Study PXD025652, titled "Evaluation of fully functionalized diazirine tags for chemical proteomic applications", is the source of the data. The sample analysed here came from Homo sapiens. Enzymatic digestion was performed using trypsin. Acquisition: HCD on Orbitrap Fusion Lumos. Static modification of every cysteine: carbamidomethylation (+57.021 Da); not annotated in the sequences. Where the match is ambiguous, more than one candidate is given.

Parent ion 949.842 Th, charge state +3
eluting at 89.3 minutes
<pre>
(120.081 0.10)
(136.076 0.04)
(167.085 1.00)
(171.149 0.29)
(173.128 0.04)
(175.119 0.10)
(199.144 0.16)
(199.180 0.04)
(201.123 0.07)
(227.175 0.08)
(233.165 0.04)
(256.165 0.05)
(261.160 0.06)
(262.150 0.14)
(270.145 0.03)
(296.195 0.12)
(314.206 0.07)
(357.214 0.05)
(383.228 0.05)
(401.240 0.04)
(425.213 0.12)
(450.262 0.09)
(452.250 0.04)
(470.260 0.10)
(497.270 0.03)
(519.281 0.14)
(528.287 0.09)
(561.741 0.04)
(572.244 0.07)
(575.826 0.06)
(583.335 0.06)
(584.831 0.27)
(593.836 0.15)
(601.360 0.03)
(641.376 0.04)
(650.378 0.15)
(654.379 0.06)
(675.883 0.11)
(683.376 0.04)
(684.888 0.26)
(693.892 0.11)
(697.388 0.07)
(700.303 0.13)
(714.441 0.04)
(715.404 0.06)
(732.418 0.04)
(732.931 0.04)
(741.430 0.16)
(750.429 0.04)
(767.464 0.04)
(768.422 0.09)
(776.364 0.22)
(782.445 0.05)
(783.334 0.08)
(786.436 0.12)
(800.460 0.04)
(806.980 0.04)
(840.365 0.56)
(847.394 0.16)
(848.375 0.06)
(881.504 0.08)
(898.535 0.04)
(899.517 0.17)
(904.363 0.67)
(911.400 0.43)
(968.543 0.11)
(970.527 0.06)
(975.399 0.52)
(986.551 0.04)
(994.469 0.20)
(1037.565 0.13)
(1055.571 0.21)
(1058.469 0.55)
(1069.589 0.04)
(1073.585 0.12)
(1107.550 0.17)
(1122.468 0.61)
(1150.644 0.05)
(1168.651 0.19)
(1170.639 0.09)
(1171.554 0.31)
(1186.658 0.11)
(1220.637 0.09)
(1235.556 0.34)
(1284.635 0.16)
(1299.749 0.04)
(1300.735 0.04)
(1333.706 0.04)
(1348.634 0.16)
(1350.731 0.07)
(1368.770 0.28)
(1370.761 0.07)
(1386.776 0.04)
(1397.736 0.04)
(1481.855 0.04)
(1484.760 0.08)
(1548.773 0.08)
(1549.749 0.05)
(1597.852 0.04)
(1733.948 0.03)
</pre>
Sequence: VVGTGTSLALSSLLSLLLFAGM(ox)QM(ox)YSR
Confidence in the match: 0.99
Modified residues: oxidation on M22 and oxidation on M24
Formula: C126H211N31O39S2
Calculated mass: 2846.4922 Da
Share of listed intensity explained: 61%
Bonds covered: 21 of 26
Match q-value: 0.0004
Residues the ladder does not order: G5-L8, G21-M22
Annotated peaks:
| m/z | ion |
|---|---|
| 120.08 | immonium F |
| 136.08 | immonium Y |
| 171.15 | a2 |
| 173.13 | int. SL-CO |
| 175.12 | y1 |
| 199.14 | b2 |
| 199.18 | int. LL-CO |
| 201.12 | int. SL |
| 227.18 | int. LL |
| 233.17 | int. LF-CO |
| 256.17 | b3 |
| 261.16 | int. LF |
| 262.15 | y2 |
| 296.20 | int. SLL-H2O |
| 314.21 | int. SLL |
| 357.21 | b4 |
| 401.24 | int. LSSL |
| 425.21 | y3 |
| 497.27 | b6-H2O |
| 561.74 | y9++ |
| 572.24 | y4 |
| 697.39 | b8-H2O |
| 700.30 | y5 |
| 715.40 | b8 |
| 768.42 | b9-H2O |
| 786.44 | b9 |
| 840.37 | y7-CH4SO |
| 881.50 | b10-H2O |
| 899.52 | b10 |
| 904.36 | y7 |
| 911.40 | y8-CH4SO |
| 968.54 | b11-H2O |
| 975.40 | y8 |
| 986.55 | b11 |
| 1055.57 | b12-H2O |
| 1058.47 | y9-CH4SO |
| 1073.59 | b12 |
| 1122.47 | y9 |
| 1168.65 | b13-H2O |
| 1171.55 | y10-CH4SO |
| 1186.66 | b13 |
| 1235.56 | y10 |
| 1284.64 | y11-CH4SO |
| 1299.75 | b14 |
| 1348.63 | y11 |
| 1368.77 | b15-H2O |
| 1386.78 | b15 |
| 1481.86 | b16-H2O |
| 1484.76 | y13-CH4SO |